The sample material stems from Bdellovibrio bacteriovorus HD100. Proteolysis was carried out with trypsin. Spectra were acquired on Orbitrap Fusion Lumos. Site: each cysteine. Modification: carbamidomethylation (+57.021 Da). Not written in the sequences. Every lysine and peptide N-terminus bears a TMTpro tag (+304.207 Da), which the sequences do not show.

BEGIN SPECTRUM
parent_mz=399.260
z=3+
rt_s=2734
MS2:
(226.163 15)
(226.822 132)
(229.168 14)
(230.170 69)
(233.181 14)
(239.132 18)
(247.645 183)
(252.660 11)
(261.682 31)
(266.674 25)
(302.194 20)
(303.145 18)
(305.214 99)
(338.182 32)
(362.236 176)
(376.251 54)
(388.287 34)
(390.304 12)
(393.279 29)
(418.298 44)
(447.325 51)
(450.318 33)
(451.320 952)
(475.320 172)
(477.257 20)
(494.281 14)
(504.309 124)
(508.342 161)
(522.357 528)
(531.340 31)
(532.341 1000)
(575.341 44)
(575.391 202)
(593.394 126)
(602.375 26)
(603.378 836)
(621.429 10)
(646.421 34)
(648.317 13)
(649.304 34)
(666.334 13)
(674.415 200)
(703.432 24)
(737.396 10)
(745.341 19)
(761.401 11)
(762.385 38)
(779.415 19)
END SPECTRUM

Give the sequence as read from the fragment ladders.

The 3+ precursor at m/z 399.260 corresponds to a neutral mass of 1194.758 Da.

y series | from C-terminus | start H2O + H+ (19.018):
y1 451.320: +432.302 = K(+304.21)
y2 522.357: +71.037 = A
y3 593.394: +71.037 = A
From the final y ion to the whole peptide (MH+): 602.37 = residues not identified by this step

From a start of one proton (1.007), the b ions read from the N-terminal end:
b1 362.236: +361.229 = G with the terminal +304.21
b2 475.320: +113.084 = L/I
b3 532.341: +57.021 = G
b4 603.378: +71.037 = A
b5 674.415: +71.037 = A
The last b ion falls 503.34 short of MH+ minus water, which corresponds to a gap that fits A + K(+304.21) (order open)

The matched peptide reads GLGAAAK and has a calculated mass of 1194.758 Da. The steps do not tell L from I, so the letters chosen there are not shown by the ladders.

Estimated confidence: 99%
Fragment assignments: y1++ at 226.16, y2++ at 261.68, cleaved tag at 305.21, b1 at 362.24, a2 at 447.33, y1 at 451.32, b2 at 475.32, y2 at 522.36, b3 at 532.34, y3 at 593.39, b4 at 603.38, y4-H2O at 646.42, b5 at 674.42